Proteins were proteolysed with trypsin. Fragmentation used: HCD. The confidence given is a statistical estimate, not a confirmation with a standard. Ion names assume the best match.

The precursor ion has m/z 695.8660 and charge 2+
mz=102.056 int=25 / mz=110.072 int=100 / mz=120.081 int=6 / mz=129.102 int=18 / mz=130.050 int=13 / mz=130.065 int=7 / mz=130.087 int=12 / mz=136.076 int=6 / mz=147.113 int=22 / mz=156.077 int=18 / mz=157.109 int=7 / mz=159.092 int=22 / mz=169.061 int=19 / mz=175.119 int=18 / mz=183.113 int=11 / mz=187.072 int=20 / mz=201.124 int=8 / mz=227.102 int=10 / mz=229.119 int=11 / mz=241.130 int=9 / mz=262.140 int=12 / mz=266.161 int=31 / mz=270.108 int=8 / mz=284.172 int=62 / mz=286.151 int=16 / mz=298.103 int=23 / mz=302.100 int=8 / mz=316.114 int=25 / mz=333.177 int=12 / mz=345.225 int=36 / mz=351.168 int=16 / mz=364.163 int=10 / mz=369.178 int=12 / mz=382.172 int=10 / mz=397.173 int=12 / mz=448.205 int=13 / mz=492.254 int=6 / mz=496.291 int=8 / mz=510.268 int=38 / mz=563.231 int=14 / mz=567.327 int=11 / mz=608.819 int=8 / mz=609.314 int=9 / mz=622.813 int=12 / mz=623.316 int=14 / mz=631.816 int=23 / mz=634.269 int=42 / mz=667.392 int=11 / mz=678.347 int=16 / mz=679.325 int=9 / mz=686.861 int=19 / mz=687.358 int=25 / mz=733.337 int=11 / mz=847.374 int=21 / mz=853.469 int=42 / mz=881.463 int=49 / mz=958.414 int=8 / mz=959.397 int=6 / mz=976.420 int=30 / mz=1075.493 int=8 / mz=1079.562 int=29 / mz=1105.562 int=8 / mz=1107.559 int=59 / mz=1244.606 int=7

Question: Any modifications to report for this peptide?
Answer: No, none.

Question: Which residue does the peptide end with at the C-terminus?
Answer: Residue: lysine (K).

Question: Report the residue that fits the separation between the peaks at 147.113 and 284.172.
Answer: They sit 137.059 apart, and that matches histidine (H) (residue mass 137.059).

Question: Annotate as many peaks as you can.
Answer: 110.072: imm(H) | 284.172: y2 | 1107.559: b9 | 881.463: b7 | 853.469: a7 | 510.268: y4 | 266.161: y2-H2O | 1079.562: a9 | 687.358: precursor-NH3^2+ | 102.056: imm(E) | 147.113: y1 | 159.092: imm(W) | 686.861: precursor-H2O^2+ | 129.102: y1-H2O | 286.151: b2 | 623.316: b10^2+ iso1 | 130.087: y1-NH3 | 622.813: b10^2+ | 567.327: b5 | 227.102: internal EP | 364.163: internal PEH | 679.325: y5-NH3 | 496.291: b4 | 492.254: y4-H2O

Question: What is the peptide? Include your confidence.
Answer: REPLAQWPEHK
Est. probability: 0.99
Other contenders: none
Another precursor seems to contribute: EGEVENVADDADK [z=2] - 187.072: b2 | 262.140: y2 | 316.114: b3 | 333.177: y3 | 448.205: y4 | 563.231: y5 | 634.269: y6 | 733.337: y7 | 847.374: y8 | 976.420: y9 | 1075.493: y10